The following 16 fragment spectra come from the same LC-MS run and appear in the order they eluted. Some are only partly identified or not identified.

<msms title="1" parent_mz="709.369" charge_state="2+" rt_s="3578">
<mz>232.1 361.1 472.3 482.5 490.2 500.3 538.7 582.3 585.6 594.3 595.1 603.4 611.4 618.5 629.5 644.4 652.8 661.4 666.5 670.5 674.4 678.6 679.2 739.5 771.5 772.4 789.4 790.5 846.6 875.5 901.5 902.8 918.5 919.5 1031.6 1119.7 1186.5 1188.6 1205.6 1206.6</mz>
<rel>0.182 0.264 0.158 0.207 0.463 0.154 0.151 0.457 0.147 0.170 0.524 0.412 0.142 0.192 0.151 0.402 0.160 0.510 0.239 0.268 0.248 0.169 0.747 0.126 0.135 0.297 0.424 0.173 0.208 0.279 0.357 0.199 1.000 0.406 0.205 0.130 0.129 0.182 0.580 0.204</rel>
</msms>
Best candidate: IVSSIEQK[+43.0058]EEGR
Reliability: very likely, 90%
Also possible: nothing close
Intensity explained: 59% | Observed mass: 1416.723 Da
Assignments: y(7) (918.5); y(10) (1205.6); y(5) (661.4); y(4) (490.2); y(6) (789.4); y(10)^2 (603.4); y(7) iso1 (919.5); y(7)-NH3 (901.5); y(6)-NH3 (772.4); y(3) (361.1); b(5)-H2O (482.5); y(8) (1031.6); y(10) iso1 (1206.6); y(10)-NH3 (1188.6); y(2) (232.1); y(6) iso1 (790.5); y(4)-H2O or a(5) (472.3); b(5) (500.3); b(6) (629.5); b(6)-H2O (611.4); y(6)-H2O (771.5); b(10) (1186.5); b(7)-H2O (739.5)

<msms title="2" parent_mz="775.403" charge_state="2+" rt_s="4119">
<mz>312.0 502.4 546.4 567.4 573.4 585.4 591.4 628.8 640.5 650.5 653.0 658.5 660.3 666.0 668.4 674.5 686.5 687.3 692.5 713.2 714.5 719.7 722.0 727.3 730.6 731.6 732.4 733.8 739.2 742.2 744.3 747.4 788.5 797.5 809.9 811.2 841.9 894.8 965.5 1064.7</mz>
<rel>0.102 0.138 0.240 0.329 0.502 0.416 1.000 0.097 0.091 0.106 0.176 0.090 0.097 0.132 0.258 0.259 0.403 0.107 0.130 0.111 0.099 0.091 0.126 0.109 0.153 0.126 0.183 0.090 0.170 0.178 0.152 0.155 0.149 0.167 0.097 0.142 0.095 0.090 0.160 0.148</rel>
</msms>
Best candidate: TTPSVVAFSQK[+43.0058]GER
Reliability: long shot, 30%
Also possible: none of these, likely, 70%
Observed mass: 1548.791 Da
Assignments: y(10)-H2O^2 (573.4); b(6) (585.4); b(6)-H2O (567.4); y(12)^2 (674.5); y(8) (965.5); y(6) (747.4); y(9) (1064.7); y(5) (660.3)

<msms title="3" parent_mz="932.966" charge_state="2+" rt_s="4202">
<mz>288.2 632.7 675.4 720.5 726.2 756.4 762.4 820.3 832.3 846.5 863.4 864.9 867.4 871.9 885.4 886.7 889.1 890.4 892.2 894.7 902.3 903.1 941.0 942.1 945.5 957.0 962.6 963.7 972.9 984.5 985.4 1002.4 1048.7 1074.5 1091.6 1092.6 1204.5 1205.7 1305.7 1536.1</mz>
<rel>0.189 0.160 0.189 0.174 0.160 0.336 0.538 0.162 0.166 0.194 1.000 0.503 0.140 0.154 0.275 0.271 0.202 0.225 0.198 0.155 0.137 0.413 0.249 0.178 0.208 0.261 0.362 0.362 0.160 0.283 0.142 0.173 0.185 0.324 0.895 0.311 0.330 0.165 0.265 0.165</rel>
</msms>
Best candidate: ATDSGQTLEVTSTK[+43.0058]DLR
Reliability: very likely, 90%
Also possible: nothing close
Intensity explained: 50% | Observed mass: 1863.917 Da
Assignments: y(7) (863.4); y(9) (1091.6); y(6) (762.4); y(8) (962.6); b(8)-H2O (756.4); y(10) (1204.5); y(9) iso1 (1092.6); b(10)-H2O (984.5); b(9)-H2O (885.4); y(11) (1305.7); y(8)-NH3 (945.5); y(2) or b(3) (288.2); y(5) (675.4); b(10) (1002.4); y(10) iso1 (1205.7)

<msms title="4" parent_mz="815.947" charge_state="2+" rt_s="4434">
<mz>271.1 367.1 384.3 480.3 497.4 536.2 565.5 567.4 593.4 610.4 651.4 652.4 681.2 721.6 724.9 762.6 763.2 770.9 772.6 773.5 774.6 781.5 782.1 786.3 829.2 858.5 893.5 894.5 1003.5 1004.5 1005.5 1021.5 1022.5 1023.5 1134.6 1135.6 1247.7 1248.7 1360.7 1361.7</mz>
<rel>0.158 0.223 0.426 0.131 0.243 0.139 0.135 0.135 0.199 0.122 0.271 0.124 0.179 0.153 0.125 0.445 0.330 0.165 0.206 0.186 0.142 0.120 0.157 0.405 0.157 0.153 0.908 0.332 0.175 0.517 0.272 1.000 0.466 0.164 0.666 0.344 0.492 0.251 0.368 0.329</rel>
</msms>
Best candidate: VK[+43.0058]LLIQNQDEM[+15.9949]IK
Reliability: very likely, 85%
Also possible: none of these, long shot, 15%
Intensity explained: 67% | Observed mass: 1629.879 Da
Assignments: y(8) (1021.5); y(7) (893.5); y(9) (1134.6); y(10) (1247.7); y(8) iso1 (1022.5); b(3) (384.3); y(11) (1360.7); y(9) iso1 (1135.6); y(7) iso1 (894.5); y(11) iso1 (1361.7); y(5) (651.4); y(10) iso1 (1248.7); b(4) (497.4); b(3)-NH3 (367.1); b(5)-NH3 (593.4); y(11)^2 (681.2); y(8)-H2O (1003.5); b(2) (271.1); b(6)-NH3 (721.6); y(4) (536.2); b(4)-NH3 (480.3); y(5) iso1 (652.4); b(5) (610.4)

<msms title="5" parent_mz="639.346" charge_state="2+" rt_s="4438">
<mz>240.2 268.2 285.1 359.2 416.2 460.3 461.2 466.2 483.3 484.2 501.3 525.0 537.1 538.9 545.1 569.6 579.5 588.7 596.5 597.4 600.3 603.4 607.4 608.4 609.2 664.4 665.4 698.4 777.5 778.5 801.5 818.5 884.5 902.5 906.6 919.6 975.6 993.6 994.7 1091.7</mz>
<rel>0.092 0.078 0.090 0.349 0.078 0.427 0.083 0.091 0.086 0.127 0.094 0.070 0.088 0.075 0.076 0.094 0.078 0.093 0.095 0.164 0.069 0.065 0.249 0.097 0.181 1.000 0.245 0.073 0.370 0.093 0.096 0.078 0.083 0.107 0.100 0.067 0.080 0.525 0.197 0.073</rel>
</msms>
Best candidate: K[+43.0058]LSELGFTPSR
Reliability: very likely, 85%
Also possible: none of these, long shot, 15%
Intensity explained: 77% | Observed mass: 1276.677 Da
Assignments: y(6) (664.4); y(9) (993.6); y(4) (460.3); y(7) (777.5); y(3) (359.2); y(5) (607.4); y(6) iso1 (665.4); y(9) iso1 (994.7); b(5)-NH3 (597.4); b(4)-NH3 (484.2); b(8)-NH3 (902.5); y(8) (906.6); y(5) iso1 (608.4); b(7)-NH3 (801.5); b(5)-H2O (596.5); b(4) (501.3); y(7) iso1 (778.5); b(4)-H2O (483.3); y(4) iso1 (461.2); y(9)-H2O (975.6); b(7) (818.5); b(2)-NH3 (268.2); b(8) (919.6)

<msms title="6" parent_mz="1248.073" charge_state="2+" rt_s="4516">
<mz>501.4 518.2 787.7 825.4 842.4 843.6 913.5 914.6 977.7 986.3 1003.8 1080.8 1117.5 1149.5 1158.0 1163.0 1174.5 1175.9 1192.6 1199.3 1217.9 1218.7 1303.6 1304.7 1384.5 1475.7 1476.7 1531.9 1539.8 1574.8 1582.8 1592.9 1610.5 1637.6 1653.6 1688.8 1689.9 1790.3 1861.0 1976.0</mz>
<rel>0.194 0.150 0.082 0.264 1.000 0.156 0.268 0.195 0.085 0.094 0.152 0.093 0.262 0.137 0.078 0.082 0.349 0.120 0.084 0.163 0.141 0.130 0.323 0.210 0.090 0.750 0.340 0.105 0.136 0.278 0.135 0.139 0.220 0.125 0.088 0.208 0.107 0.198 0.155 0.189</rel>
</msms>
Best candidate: [+43.0058]-KYGQDATNVGDEGGFAPNIQENK
Reliability: toss-up, 55%
Also possible: K[+43.0058]YGQDATNVGDEGGFAPNIQENK, long shot, 35%
Observed mass: 2494.131 Da
Assignments (best match): y(7) (842.4); y(14) (1475.7); y(11) or b(11)-H2O (1174.5); y(14) iso1 (1476.7); y(12) (1303.6); y(15) (1574.8); y(8) (913.5); y(7)-NH3 (825.4); y(10) (1117.5); y(12) iso1 (1304.7); y(16) (1688.8); y(8) iso1 (914.6); y(19) (1976.0); y(7) iso1 (843.6); y(18) (1861.0); y(4) (518.2); b(15) (1582.8); y(16) iso1 (1689.9); y(21)^2 (1080.8); b(16) (1653.6); b(11) (1192.6); y(22)^2 (1163.0)

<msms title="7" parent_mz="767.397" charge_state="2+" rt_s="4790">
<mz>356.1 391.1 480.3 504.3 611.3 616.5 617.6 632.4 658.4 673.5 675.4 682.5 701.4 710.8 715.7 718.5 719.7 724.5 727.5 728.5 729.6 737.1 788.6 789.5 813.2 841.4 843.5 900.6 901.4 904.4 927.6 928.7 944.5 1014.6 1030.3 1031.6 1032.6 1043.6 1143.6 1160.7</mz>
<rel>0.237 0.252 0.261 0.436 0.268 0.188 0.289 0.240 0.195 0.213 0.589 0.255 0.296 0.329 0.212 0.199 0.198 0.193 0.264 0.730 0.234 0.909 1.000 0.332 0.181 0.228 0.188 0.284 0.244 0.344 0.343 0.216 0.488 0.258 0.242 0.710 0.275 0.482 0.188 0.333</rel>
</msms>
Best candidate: EMIESGVIK[+43.0058]LDEK
Reliability: very likely, 90%
Also possible: nothing close
Intensity explained: 49% | Observed mass: 1532.779 Da
Assignments: y(6) (788.6); b(7)-H2O (728.5); y(9) (1031.6); y(5) (675.4); y(8) (944.5); y(4) (504.3); y(10) (1160.7); y(6) iso1 (789.5); y(9) iso1 (1032.6); y(9)-NH3 (1014.6); y(3) (391.1); b(3)-H2O (356.1); b(7)-H2O iso1 (729.6); b(8)-H2O (841.4); y(5)-NH3 (658.4); b(10) (1143.6)

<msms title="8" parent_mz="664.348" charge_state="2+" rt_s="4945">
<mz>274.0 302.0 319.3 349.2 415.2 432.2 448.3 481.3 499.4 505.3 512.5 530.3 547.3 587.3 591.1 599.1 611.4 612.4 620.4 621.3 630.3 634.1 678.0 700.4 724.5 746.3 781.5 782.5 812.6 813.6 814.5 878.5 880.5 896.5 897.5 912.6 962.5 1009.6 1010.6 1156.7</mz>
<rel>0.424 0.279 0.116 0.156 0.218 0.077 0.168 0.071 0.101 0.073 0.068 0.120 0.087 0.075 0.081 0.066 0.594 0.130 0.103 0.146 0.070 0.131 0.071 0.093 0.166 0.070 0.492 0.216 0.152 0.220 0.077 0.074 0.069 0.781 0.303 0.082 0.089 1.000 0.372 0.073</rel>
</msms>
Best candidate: K[+43.0058]FLDGIYVSDK
Reliability: likely, 80%
Also possible: [+43.0058]-KFLDGIYVSDK, long shot, 10%
Observed mass: 1326.681 Da
Assignments (best match): y(9) (1009.6); y(8) (896.5); y(5) (611.4); y(7) (781.5); y(9) iso1 (1010.6); y(8) iso1 (897.5); b(3)-NH3 (415.2); y(7) iso1 (782.5); y(4) (448.3); y(6) (724.5); y(3) (349.2); y(5) iso1 (612.4); b(4)-NH3 (530.3); b(2) (319.3); b(6)-NH3 (700.4); b(8)-NH3 (962.5); b(4) (547.3); b(3) (432.2); b(5)-NH3 (587.3); y(8)-H2O (878.5); y(9)^2 (505.3); y(10) (1156.7); b(7) (880.5)

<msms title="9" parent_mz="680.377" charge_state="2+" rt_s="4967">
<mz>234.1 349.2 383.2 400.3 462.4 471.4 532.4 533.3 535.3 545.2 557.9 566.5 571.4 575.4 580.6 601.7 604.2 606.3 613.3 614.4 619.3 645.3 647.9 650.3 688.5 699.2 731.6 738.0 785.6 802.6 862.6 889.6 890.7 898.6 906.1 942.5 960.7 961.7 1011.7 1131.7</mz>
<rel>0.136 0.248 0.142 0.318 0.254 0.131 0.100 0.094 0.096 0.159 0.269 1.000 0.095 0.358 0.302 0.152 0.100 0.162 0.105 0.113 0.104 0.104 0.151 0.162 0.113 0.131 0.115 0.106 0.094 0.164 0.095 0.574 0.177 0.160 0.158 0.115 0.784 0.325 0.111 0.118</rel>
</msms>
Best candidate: DIK[+43.0058]ASNILLDSK
Reliability: very likely, 90%
Also possible: nothing close
Intensity explained: 62% | Observed mass: 1358.739 Da
Assignments: y(10)^2 (566.5); y(9) (960.7); y(8) (889.6); y(5) (575.4); y(9) iso1 (961.7); b(3) (400.3); y(4) (462.4); y(3) (349.2); y(8) iso1 (890.7); y(7) (802.6); b(8) (898.6); b(3)-NH3 (383.2); b(4) (471.4); y(10) (1131.7); y(6) (688.5); b(9) (1011.7); b(7) (785.6)

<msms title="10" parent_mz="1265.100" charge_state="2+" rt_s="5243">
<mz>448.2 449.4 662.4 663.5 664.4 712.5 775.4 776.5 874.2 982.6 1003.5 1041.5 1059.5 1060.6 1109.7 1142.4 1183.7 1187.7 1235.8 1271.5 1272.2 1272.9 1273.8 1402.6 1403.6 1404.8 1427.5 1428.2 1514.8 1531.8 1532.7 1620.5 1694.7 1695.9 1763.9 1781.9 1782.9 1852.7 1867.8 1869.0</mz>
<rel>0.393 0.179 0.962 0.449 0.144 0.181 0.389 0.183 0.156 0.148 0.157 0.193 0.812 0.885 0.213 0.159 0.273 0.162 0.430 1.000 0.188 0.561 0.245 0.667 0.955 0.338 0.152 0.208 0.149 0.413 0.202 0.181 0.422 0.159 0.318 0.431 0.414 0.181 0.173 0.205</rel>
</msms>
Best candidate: SSSSVEK[+43.0058]SYEMPDGQVITIGSER
Reliability: very likely, 85%
Also possible: none of these, long shot, 15%
Intensity explained: 54% | Observed mass: 2528.185 Da
Assignments: y(12) (1271.5); y(6) (662.4); y(10) (1059.5); y(13) (1402.6); y(6) iso1 (663.5); y(16) (1781.9); y(15) (1694.7); y(16) iso1 (1782.9); y(14) (1531.8); y(4) or b(5) (448.2); y(7) (775.4); b(10)-H2O (1109.7); y(14) iso1 (1532.7); y(7) iso1 (776.5); b(17) (1867.8); y(15) iso1 (1695.9); y(8) (874.2); y(14)-NH3 (1514.8)

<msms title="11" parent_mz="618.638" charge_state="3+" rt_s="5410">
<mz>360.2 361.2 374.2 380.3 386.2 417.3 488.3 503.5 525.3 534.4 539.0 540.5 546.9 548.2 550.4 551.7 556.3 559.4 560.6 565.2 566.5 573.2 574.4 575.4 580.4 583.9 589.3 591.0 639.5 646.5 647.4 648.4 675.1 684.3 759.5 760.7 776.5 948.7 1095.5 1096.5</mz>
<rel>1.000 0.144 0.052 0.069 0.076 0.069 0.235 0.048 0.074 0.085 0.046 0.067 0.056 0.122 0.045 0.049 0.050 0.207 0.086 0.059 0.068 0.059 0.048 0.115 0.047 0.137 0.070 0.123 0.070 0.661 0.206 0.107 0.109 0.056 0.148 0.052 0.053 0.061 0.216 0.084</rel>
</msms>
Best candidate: VFDK[+43.0058]DQDGFISAAELR
Reliability: likely, 70%
Also possible: [+43.0058]-VFDKDQDGFISAAELR, long shot, 15%; none of these, long shot, 15%
Protein match: Calmodulin (P04464) | Observed mass: 1852.892 Da
Assignments (best match): y(6) (646.5); y(4) (488.3); b(9) (1095.5); y(5) (559.4); y(6) iso1 (647.4); y(7) (759.5); b(9)^2 (548.2); b(12)-H2O^2 (675.1); y(5) iso1 (560.6); b(9) iso1 (1096.5); b(11)-H2O^2 (639.5); y(3) (417.3); y(7)^2 (380.3); b(6) (776.5)

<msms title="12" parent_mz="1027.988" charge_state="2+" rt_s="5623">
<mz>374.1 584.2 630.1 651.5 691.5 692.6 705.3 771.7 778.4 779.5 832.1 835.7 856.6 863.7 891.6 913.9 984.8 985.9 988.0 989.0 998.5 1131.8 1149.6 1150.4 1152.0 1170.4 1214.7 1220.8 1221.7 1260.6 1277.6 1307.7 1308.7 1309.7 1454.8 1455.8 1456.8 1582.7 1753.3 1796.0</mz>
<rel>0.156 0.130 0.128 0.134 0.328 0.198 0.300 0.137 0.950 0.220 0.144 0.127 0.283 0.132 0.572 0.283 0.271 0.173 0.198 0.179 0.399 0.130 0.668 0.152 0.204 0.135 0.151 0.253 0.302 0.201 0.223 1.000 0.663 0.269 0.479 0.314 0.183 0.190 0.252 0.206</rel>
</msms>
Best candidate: GEDK[+43.0058]QFSAEEISSMVLNK
Reliability: likely, 80%
Also possible: [+43.0058]-GEDKQFSAEEISSMVLNK, long shot, 5%
Observed mass: 2053.961 Da
Assignments (best match): y(12) (1307.7); y(7) (778.4); y(10) (1149.6); y(12) iso1 (1308.7); y(8) (891.6); y(13) (1454.8); y(6) (691.5); y(13) iso1 (1455.8); y(11) (1220.8); b(11) (1277.6); y(7) iso1 (779.5); b(11)-NH3 (1260.6); b(14) or y(14) (1582.7); y(3) (374.1); y(10) iso1 (1150.4); y(10)-H2O (1131.8); b(5)-NH3 (584.2)

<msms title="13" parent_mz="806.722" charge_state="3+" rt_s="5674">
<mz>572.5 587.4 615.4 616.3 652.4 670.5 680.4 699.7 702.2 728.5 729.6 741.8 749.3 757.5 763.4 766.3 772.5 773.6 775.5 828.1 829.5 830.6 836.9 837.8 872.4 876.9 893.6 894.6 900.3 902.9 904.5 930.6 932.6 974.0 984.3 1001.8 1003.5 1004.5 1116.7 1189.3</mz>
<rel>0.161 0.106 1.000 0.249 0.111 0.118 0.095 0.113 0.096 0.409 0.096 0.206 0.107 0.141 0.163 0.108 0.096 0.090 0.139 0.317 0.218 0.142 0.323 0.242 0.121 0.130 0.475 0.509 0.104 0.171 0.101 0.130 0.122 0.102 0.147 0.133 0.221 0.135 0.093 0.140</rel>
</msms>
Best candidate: AMMDEYYVGEIDATTIPTK[+43.0058]VK
Reliability: toss-up, 40%
Also possible: none of these, toss-up, 60%
Observed mass: 2417.144 Da
Assignments: y(5) (615.4); b(16)-H2O^2 (893.6); y(6) (728.5); b(15)-H2O^2 (836.9); y(5) iso1 (616.3); b(8) (1003.5); y(7) (829.5); y(7) iso1 (830.6); b(10) (1189.3); b(8) iso1 (1004.5); y(9) or b(18)^2 (1001.8); y(8) (930.6); b(7) (904.5); y(6) iso1 (729.6); y(10) (1116.7)

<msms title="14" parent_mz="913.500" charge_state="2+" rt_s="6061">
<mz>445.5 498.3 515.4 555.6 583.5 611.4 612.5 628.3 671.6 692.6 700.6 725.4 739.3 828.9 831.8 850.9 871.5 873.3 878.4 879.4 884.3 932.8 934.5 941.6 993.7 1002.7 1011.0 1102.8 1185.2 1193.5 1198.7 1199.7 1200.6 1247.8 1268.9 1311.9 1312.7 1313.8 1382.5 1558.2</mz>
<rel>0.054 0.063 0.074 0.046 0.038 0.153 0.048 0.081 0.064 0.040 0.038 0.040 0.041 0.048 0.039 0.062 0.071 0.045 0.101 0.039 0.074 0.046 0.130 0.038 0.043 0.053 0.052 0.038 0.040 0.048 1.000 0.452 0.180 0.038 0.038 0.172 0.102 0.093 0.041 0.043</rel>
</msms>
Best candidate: DDLK[+43.0058]LPTDDVLLGQIK
Reliability: long shot, 35%
Also possible: none of these, likely, 65%
Observed mass: 1824.985 Da
Assignments: y(11) (1198.7); y(11) iso1 (1199.7); y(12) (1311.9); b(5)-NH3 (611.4); y(12) iso1 (1312.7); b(5) (628.3); b(4) (515.4); y(6) (671.6); b(4)-NH3 (498.3); y(4) (445.5); b(5)-NH3 iso1 (612.5); b(6) (725.4); b(11) (1268.9); b(8) (941.6)

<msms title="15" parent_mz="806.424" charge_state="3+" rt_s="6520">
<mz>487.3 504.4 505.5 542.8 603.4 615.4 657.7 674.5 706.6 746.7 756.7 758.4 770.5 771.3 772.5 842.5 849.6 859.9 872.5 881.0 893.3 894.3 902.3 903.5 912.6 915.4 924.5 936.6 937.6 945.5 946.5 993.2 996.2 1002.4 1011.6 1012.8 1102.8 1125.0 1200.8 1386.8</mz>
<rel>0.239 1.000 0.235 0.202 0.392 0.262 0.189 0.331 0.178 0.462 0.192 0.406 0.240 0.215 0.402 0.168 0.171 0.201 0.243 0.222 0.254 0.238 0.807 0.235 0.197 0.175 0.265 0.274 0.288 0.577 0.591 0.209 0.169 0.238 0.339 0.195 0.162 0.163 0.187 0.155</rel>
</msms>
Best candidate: VADELSPSIVFIDEIDAVGTK[+43.0058]R
Reliability: toss-up, 40%
Also possible: none of these, toss-up, 60%
Observed mass: 2416.250 Da
Assignments: y(4) (504.4); y(16)^2 (902.3); y(17)^2 (945.5); b(14)^2 (758.4); y(5) (603.4); b(10) (1011.6); y(6) (674.5); y(17)-H2O^2 (936.6); b(6) (615.4); b(16)^2 (872.5); y(4)-NH3 (487.3); y(18)^2 (1002.4); y(4) iso1 (505.5); y(18)-H2O^2 (993.2); b(9) (912.6); b(10) iso1 (1012.8); b(13) (1386.8)

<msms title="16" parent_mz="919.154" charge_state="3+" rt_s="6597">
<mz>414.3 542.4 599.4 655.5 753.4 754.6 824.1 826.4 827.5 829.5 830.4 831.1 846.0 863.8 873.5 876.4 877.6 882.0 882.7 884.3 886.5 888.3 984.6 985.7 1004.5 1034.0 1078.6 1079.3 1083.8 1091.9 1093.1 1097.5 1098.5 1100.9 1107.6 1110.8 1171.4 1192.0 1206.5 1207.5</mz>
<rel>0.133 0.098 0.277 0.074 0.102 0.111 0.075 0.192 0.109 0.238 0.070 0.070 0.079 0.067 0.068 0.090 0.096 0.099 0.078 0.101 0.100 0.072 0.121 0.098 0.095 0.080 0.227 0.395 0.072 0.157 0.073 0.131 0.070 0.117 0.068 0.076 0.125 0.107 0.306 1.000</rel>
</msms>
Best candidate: ASVDPALVQEVFMGNVLSANLGQAPAR at M+1
Reliability: likely, 80%
Also possible: ASVDPALVQEVFMGN[+0.9840]VLSANLGQAPAR, long shot, 5%
Observed mass: 2754.440 Da (M+1 peak)
Assignments (best match): b(24)^2 (1206.5); y(6) (599.4); b(16)^2 (829.5); b(21)^2 (1078.6); y(8) (826.4); y(4) (414.3); y(11) (1097.5); b(23)^2 (1171.4); y(10) (984.6); y(8) iso1 (827.5); y(23)^2 (1192.0); b(8) (753.4); y(5) (542.4); y(11) iso1 (1098.5)

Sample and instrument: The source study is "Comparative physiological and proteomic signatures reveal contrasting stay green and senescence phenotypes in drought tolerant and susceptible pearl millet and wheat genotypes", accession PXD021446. Organisms in this study: Triticum aestivum and [Pennisetum] glaucum subsp. monodii. The sample: extract: total protein, SDS-PAGE pre-fractionated, in-gel tryptic digest. For digestion, trypsin was used. Data were collected with CID fragmentation on LTQ Orbitrap Elite. MS2 resolution: low (0.5 m/z tolerance).